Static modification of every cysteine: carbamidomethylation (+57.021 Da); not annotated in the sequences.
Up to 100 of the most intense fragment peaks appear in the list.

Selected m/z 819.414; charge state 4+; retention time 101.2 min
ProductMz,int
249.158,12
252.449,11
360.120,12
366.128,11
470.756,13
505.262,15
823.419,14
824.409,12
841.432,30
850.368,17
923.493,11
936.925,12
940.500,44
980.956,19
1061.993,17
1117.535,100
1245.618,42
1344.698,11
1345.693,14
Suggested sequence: VSVEQIANVVLYSSDYYVKPVASEETQEK (90%)
Formula: C146H228N34O51; Calculated mass: 3273.6293 Da; Bonds covered: 9 of 28; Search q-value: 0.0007; From protein: S-arrestin (Sag, P20443); Protein's organism: Mus musculus; Observed mass: 3273.627 Da; Order not shown by the fragments: V1-N8, V10-L11, Y12-S13, S14-Y17, P20-A22, S23-E25, T26-K29
What each peak is: 505.262 = y4; 850.368 = y7; 1117.535 = y10; 1245.618 = y11; 1344.698 = y12; 936.925 = y16^2; 1061.993 = y18^2; 841.432 = b8; 940.500 = b9; 823.419 = b8-18; 824.409 = b8-17; 923.493 = b9-17; 366.128 = SDY internal; 1345.693 = y12 iso1

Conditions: Organisms in this study: Bos taurus and Mus musculus. The sample: material: retina serial section; section number: 2. The enzyme used for digestion was trypsin. Acquisition: HCD on Q Exactive HF.